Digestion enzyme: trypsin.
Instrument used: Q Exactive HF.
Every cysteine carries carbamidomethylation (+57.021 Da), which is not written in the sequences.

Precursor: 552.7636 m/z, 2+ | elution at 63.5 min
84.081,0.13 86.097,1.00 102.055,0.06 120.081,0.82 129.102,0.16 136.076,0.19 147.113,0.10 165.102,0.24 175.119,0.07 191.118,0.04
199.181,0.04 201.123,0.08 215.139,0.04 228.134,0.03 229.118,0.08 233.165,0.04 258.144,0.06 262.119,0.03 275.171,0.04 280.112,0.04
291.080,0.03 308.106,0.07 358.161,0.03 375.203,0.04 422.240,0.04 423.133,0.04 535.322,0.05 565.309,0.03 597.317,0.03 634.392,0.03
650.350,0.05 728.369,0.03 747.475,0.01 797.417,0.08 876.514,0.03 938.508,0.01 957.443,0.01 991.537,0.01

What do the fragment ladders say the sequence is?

The precursor appears at m/z 552.7636 with charge 2+; its neutral mass is 1103.513 Da.

The y series is read from the C-terminus and starts from water plus a proton (19.018):
y1 147.113: +128.095 = K
y2 275.171: +128.058 = Q
y3 422.240: +147.069 = F
y4 535.322: +113.082 = L/I
y5 650.350: +115.028 = D
y6 797.417: +147.067 = F
y7 957.443: +160.026 = C(+57.02)
From: last y ion; to: whole peptide (MH+); difference: 147.08 = F

Result: FCFDLFQK, 1103.511 Da (calculated). Telling L from I takes more than these masses.

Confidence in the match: very strong, 99%
What each peak is: 147.113 -> y1, 275.171 -> y2, 422.240 -> y3, 535.322 -> y4, 650.350 -> y5, 797.417 -> y6, 957.443 -> y7, 308.106 -> b2, 129.102 -> y1-H2O, 258.144 -> y2-NH3, 280.112 -> a2, 201.123 -> internal-DL-CO, 229.118 -> internal-DL, 423.133 -> internal-CFD, 84.081 -> imm. K-NH3, 86.097 -> imm. L/I, 120.081 -> imm. F